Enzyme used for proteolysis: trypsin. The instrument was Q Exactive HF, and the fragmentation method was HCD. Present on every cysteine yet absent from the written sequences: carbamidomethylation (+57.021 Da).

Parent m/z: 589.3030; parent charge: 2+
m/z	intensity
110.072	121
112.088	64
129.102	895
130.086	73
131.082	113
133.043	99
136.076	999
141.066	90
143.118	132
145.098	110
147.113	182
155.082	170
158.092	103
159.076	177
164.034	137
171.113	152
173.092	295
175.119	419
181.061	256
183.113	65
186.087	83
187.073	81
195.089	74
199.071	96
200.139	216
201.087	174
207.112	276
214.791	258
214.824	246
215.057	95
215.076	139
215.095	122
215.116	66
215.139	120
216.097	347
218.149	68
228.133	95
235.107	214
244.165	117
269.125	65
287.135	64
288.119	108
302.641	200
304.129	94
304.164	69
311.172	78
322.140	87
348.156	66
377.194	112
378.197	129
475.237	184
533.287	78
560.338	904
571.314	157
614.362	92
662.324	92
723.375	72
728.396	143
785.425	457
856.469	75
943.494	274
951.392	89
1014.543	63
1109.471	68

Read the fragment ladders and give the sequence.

Since the precursor at m/z 589.3030 has charge 2+, its neutral mass is 1176.591 Da.

Here is the y series, read from the C-terminus and starting from water plus a proton (19.018):
y1 175.119: +156.101 = R
y? 614.362: +439.243 = a gap of unknown composition
y? 728.396: +114.034 = a mass that would fit N, or G + G
y? 785.425: +57.029 = G
y? 856.469: +71.044 = A
y? 943.494: +87.025 = S
y? 1014.543: +71.049 = A
From the end of the y ladder to the whole peptide (MH+): 163.06 = Y

b ladder (N-terminus first), start = proton (1.007):
b2 235.107: +234.100 = possibly A + Y, or F + S, or H + P
b3 322.140: +87.033 = S

The steps fix YASAG{114.034}{439.243}R, where a mass stands for residues that they leave open.

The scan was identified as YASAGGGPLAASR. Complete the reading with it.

The gap of 114.034 is GG, calculated 114.043.
The gap of 439.243 is PLAAS, calculated 439.243.
Its calculated mass is 1176.589 Da, and the precursor gives 1176.591.

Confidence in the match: 99%
Marked peaks: immonium Y at 136.076, y9 at 785.425, y1 at 175.119, int SAG at 216.097, a2 at 207.112, y11 at 943.494, b2 at 235.107, y8 at 728.396, y1-NH3 at 158.092, b3-H2O at 304.129, y6 at 614.362, b3 at 322.140, int AGG at 186.087, y10 at 856.469, int GGGP at 269.125, int ASAG at 287.135, immonium R-NH3 at 112.088, y12 at 1014.543